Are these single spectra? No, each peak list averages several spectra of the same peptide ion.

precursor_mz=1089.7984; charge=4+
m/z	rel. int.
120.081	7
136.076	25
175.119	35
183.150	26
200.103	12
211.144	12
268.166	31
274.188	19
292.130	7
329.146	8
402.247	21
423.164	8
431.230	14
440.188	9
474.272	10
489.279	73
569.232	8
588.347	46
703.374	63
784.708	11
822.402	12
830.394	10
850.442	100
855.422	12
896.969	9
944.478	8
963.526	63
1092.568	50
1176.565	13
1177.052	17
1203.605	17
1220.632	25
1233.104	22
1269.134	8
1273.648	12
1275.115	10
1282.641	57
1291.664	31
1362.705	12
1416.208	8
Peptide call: GTGGGQEQTITSTWTTLAHHGMVIVPIGYAAQELFDVSQVR (0.90)
PTMs: none
Calculated mass: 4355.1645 Da
Intensity explained: 95%
Peak assignments: 120.081 imm F, 136.076 imm Y, 175.119 y1+, 183.150 internal-PI-CO, 200.103 internal-AQ, 211.144 internal-PI, 268.166 internal-PIG, 274.188 y2+, 292.130 internal-GYA, 329.146 internal-AQE, 402.247 y3+, 431.230 internal-PIGY, 440.188 b6-H2O+, 489.279 y4+, 569.232 b7-H2O+, 588.347 y5+, 703.374 y6+, 784.708 b23+++, 822.402 b24+++, 850.442 y7+, 855.422 b25+++, 896.969 y16++, 944.478 b28+++, 963.526 y8+, 1092.568 y9+, 1176.565 b23++, 1177.052 b23++ 13C, 1203.605 y10-NH3+, 1220.632 y10+, 1233.104 b24++, 1273.648 y11-H2O+, 1282.641 b25++, 1291.664 y11+, 1362.705 y12+, 1416.208 b28++

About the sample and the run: The sample originates from Escherichia coli. The method of fragmentation was HCD.